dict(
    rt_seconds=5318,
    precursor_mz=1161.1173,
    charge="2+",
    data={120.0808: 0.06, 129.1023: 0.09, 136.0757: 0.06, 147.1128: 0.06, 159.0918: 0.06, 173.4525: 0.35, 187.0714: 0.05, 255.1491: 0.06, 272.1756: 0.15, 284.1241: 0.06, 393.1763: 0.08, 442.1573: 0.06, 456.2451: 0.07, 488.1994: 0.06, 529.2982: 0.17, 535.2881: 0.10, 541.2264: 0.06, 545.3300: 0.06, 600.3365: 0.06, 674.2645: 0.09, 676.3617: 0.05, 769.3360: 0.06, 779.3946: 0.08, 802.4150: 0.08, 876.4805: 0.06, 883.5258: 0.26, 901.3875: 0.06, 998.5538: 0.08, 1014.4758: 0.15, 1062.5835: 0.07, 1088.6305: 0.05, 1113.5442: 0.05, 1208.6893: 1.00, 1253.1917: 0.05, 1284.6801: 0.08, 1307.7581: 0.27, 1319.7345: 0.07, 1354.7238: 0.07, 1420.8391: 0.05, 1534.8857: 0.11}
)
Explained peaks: y1 at 147.1128, y5 at 545.3300, y9 at 883.5258, y10 at 998.5538, y12 at 1208.6893, y13 at 1307.7581, y14 at 1420.8391, y15 at 1534.8857, b2 at 187.0714, b7 at 674.2645, b9 at 901.3875, b10 at 1014.4758, b11 at 1113.5442, y1-H2O at 129.1023, b5-H2O at 442.1573, b6-H2O at 541.2264, b8-H2O at 769.3360, internal-DINI at 456.2451
Putative peptide: DAAN(deam)SVDINIVPIDGPAIDALVK, 85%
PTMs: deamidation on N4; Formula: C102H169N25O36; Calculated mass: 2320.2162 Da; Mass error: +1.7 ppm; Intensity explained: 58%; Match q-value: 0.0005; Protein's organism: Sulfurospirillum multivorans; Observed mass: 2320.220 Da

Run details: The study's record names Sulfurospirillum multivorans and Sulfurospirillum cavolei NBRC 109482. The sample: material: cells; extract: crude extract, short SDS gel cleanup. Proteins were cut into peptides with trypsin. Instrument used: Orbitrap Fusion. Fragmentation used: HCD.